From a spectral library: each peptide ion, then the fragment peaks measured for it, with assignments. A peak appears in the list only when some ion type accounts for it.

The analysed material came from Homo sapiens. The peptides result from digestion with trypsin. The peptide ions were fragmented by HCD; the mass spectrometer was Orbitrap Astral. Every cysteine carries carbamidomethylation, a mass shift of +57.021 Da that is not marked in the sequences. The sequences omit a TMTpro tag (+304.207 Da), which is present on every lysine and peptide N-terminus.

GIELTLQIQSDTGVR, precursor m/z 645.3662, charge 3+
Mz 1116.603, intensity 85, assignment y10
Mz 1059.635, intensity 89, assignment b7
Mz 1003.511, intensity 326, assignment y9
Mz 986.489, intensity 111, assignment y9-NH3
Mz 985.502, intensity 81, assignment y9-H2O
Mz 931.576, intensity 86, assignment b6
Mz 913.565, intensity 97, assignment b6-H2O
Mz 875.458, intensity 521, assignment y8
Mz 818.493, intensity 389, assignment b5
Mz 800.482, intensity 451, assignment b5-H2O
Mz 762.372, intensity 494, assignment y7
Mz 745.348, intensity 93, assignment y7-NH3
Mz 744.359, intensity 237, assignment y7-H2O
Mz 717.447, intensity 557, assignment b4
Mz 689.451, intensity 78, assignment a4
Mz 634.315, intensity 371, assignment y6
Mz 604.362, intensity 999, assignment b3
Mz 547.283, intensity 119, assignment y5
Mz 475.317, intensity 364, assignment b2
Mz 447.324, intensity 87, assignment a2
Mz 432.255, intensity 600, assignment y4
Mz 372.685, intensity 115, assignment y7-H2O++
Mz 362.235, intensity 127, assignment b1
Mz 331.209, intensity 107, assignment y3
Mz 305.215, intensity 82, assignment intact tag
Mz 242.151, intensity 159, assignment LQ internal
Mz 215.139, intensity 92, assignment LT internal
Mz 214.156, intensity 87, assignment LQ-CO internal
Mz 197.128, intensity 225, assignment LT-H2O internal
Mz 187.143, intensity 101, assignment LT-CO internal
Mz 175.118, intensity 162, assignment y1
Match confidence: high, 99%

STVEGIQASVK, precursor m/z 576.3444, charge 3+
Mz 891.511, intensity 235, assignment b6
Mz 863.514, intensity 159, assignment a6
Mz 819.487, intensity 59, assignment y5-NH3
Mz 778.425, intensity 999, assignment b5
Mz 760.417, intensity 55, assignment b5-H2O
Mz 721.405, intensity 268, assignment b4
Mz 708.457, intensity 246, assignment y4
Mz 637.418, intensity 269, assignment y3
Mz 592.362, intensity 221, assignment b3
Mz 574.353, intensity 63, assignment b3-H2O
Mz 550.388, intensity 249, assignment y2
Mz 493.294, intensity 176, assignment b2
Mz 475.283, intensity 40, assignment b2-H2O
Mz 451.318, intensity 645, assignment y1
Mz 409.759, intensity 60, assignment y5-H2O++
Mz 392.247, intensity 101, assignment b1
Mz 305.214, intensity 96, assignment intact tag
Mz 242.149, intensity 65, assignment IQ internal
Mz 200.102, intensity 64, assignment QA internal
Mz 172.107, intensity 62, assignment QA-CO internal
Mz 171.112, intensity 66, assignment GI internal
Mz 143.117, intensity 142, assignment GI-CO internal
Match confidence: high, 99%